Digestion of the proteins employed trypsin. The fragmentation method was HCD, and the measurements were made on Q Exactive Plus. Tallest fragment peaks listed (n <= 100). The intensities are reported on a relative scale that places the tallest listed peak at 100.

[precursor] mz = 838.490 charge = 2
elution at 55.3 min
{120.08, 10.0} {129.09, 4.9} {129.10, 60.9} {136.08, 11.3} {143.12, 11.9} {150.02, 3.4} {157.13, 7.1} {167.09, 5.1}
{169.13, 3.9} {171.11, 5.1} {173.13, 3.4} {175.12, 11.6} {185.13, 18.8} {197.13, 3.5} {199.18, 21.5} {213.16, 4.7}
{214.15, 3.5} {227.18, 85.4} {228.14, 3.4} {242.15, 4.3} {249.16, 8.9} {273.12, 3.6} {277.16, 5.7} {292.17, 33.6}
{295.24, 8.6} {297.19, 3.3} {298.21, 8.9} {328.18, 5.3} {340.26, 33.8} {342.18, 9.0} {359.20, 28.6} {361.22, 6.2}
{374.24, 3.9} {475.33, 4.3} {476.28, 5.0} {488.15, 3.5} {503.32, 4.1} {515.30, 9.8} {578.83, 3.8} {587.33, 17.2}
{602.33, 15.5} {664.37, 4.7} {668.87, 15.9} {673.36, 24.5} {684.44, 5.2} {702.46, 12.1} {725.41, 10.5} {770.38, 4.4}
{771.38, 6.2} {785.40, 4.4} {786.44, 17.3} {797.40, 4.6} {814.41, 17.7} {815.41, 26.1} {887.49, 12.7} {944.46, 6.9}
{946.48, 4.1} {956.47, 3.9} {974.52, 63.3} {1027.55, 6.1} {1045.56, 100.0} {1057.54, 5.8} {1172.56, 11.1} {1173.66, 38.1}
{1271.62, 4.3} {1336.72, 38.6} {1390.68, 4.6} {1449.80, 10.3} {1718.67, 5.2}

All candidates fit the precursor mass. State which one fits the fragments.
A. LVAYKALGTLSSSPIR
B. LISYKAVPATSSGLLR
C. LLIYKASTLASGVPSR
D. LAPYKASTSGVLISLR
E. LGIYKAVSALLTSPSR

Candidate C, LLIYKASTLASGVPSR. b and y ions matched in the spectrum: 2 for A, 4 for B, 19 for C, 2 for D and 3 for E.

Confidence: near certain
Peak assignments: {"136.08": "imm(Y)", "157.13": "internal LA-28", "169.13": "internal VP-28", "175.12": "y1", "185.13": "internal LA", "197.13": "internal VP", "199.18": "a2", "227.18": "b2", "249.16": "internal IY-28", "277.16": "internal IY", "292.17": "internal YK", "340.26": "b3", "342.18": "y3-17", "359.20": "y3", "503.32": "b4", "515.30": "y5", "578.83": "y12-17(2+)", "587.33": "y12(2+)", "602.33": "y6", "668.87": "y13(2+)", "673.36": "y7", "684.44": "b6-18", "702.46": "b6", "725.41": "y14(2+)", "786.44": "y8", "887.49": "y9", "974.52": "y10", "1027.55": "y11-18", "1045.56": "y11", "1173.66": "y12", "1336.72": "y13", "1449.80": "y14"}